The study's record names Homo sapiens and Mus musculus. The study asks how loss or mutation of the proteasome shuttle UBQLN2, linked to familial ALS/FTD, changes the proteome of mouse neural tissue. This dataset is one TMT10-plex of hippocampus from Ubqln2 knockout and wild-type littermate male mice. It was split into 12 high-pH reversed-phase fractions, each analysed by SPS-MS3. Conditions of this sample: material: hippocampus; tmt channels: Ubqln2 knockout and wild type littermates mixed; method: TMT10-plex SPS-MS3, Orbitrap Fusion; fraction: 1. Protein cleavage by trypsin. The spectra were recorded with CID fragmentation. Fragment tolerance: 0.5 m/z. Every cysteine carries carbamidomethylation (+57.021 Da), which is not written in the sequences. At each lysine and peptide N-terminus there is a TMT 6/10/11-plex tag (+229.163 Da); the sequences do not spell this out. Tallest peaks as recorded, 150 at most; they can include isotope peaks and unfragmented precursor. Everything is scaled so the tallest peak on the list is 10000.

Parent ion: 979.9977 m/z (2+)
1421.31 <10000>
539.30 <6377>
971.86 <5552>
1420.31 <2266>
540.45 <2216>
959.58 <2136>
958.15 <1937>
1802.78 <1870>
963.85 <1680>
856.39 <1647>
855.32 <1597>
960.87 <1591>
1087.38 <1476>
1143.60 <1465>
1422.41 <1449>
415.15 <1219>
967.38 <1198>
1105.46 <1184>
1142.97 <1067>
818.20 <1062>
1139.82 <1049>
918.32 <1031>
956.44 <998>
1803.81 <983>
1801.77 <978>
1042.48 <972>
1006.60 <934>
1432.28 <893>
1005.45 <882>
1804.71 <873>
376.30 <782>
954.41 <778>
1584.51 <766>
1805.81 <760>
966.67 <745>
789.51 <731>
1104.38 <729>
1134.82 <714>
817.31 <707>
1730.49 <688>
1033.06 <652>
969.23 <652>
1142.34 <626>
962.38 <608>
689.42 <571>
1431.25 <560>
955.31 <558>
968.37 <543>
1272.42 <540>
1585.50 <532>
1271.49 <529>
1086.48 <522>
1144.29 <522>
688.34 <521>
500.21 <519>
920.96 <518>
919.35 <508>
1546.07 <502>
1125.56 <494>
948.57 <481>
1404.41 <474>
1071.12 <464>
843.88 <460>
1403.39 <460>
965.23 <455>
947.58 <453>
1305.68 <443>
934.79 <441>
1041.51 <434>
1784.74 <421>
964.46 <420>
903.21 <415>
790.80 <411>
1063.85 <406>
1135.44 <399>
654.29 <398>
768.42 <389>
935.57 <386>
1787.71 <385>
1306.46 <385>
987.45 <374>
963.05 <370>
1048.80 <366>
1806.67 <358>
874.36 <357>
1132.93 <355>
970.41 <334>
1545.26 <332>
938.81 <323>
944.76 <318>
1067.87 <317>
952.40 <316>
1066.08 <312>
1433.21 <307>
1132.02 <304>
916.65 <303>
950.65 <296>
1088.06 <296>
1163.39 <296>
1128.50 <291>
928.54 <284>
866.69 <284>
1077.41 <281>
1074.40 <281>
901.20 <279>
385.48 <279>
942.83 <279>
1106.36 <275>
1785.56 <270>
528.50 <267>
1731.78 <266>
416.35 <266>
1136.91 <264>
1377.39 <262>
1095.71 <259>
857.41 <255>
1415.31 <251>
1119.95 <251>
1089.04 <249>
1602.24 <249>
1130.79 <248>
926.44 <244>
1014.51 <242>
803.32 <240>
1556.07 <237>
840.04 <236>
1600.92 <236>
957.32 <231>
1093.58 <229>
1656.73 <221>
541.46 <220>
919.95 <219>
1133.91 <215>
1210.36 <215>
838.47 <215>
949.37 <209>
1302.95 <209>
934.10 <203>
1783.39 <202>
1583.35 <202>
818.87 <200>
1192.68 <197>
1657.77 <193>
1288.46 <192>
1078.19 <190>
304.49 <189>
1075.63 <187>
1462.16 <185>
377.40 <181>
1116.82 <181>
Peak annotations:
376.30	y1
377.40	y1 isotope
415.15	b2
500.21	a3
539.30	y2
540.45	y2 isotope
654.29	y3
688.34	b4
768.42	y4
817.31	b5
855.32	y5
918.32	b6
919.35	b6 isotope
954.41	y6
955.31	y6 isotope
971.86	prec-NH3²⁺
987.45	b7-H2O
1005.45	b7
1041.51	y7
1086.48	b8-H2O
1087.38	b8-NH3
1104.38	b8
1271.49	y9
1288.46	b10-NH3
1305.68	b10
Match: GQLCETSVSNDYK
ID confidence: firm, 99%
Mods: only the fixed ones | Precursor error: -0.6 ppm | Matched intensity: 28% | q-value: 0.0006